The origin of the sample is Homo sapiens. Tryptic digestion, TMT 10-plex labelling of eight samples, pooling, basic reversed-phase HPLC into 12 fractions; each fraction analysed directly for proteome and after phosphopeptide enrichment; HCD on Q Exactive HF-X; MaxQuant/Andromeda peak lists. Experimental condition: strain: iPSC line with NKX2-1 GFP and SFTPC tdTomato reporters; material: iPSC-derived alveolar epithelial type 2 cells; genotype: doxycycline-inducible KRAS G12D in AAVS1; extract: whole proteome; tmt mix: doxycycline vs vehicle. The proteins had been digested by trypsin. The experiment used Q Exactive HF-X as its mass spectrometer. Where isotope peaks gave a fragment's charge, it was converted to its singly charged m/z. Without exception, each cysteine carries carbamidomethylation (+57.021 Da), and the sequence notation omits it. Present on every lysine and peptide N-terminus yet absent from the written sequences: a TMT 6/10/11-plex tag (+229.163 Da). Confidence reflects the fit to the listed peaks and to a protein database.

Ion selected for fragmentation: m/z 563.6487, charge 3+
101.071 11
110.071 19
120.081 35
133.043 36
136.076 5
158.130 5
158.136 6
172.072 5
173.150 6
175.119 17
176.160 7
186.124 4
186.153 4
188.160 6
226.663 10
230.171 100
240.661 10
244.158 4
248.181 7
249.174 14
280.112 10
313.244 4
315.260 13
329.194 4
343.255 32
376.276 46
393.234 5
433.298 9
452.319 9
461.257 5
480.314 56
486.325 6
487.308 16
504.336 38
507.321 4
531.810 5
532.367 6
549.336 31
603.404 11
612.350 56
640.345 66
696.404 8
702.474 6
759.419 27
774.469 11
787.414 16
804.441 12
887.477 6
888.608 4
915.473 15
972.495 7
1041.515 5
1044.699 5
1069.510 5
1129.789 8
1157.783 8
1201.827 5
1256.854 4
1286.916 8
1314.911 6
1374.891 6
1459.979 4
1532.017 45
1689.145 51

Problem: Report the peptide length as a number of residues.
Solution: Length: 10 residues.

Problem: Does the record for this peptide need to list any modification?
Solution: No modification to report.

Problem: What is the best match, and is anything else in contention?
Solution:
  IHCFQGNVQK: firm

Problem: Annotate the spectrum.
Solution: 230.171 (whole tag); 640.345 (b3); 612.350 (a3); 480.314 (b2); 376.276 (y1); 504.336 (y2); 133.043 (C(cam) immonium); 120.081 (F immonium); 343.255 (b1); 759.419 (a4); 110.071 (H immonium); 487.308 (y2-NH3); 787.414 (b4); 915.473 (b5); 315.260 (a1); 603.404 (y3); 101.071 (Q immonium); 774.469 (y5); 240.661 (b2++); 452.319 (a2); 972.495 (b6); 887.477 (a5); 486.325 (y2-H2O); 172.072 (int GN); 1069.510 (b7-NH3); 244.158 (y2-NH3++)

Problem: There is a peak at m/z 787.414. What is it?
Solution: The signal at m/z 787.414 corresponds to b4, namely the first 4 residues (IHCF), charge 1+.